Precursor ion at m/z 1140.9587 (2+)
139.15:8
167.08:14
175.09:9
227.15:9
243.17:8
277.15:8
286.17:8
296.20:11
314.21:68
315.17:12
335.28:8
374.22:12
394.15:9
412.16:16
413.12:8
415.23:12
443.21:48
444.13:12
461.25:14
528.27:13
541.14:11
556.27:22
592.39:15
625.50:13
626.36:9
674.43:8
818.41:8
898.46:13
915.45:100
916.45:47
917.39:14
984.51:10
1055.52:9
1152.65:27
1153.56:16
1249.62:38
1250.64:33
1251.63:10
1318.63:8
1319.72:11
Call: S(+79.97)PFEIIS(+79.97)PPAS(+79.97)PPEMTGQR
Reliability: 0.99
Elemental formula: C90H144N23O38P3S
Precursor mass error: +2.3 ppm
Explained intensity: 71%
Protein match: Microtubule-associated protein 1A (Map1a, Q9QYR6)
Protein positions: 1762-1780
Protein's organism: Mus musculus
Order not fixed by the main ion series: S1-F3, I5-S7, P8-S11, P13-E14, T16-Q18
Fragment annotation:
167.08 → b2-H3PO4
175.09 → y1
286.17 → y2-NH3
314.21 → b3-H3PO4
394.15 → b3-H2O
412.16 → b3
443.21 → b4-H3PO4
444.13 → b4-H3PO4 iso1
461.25 → y4
528.27 → y10-H3PO4(2+)
541.14 → b4
556.27 → b5-H3PO4
592.39 → y5
674.43 → y12(2+)
818.41 → y7
898.46 → y8-NH3
915.45 → y8
916.45 → y8 iso1
984.51 → y9-H3PO4
1055.52 → y10-H3PO4
1152.65 → y11-H3PO4
1249.62 → y12-H3PO4

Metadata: The specimen is from Mus musculus. Acquired on Orbitrap Fusion Lumos. Fragment m/z values are accurate only to about 0.5.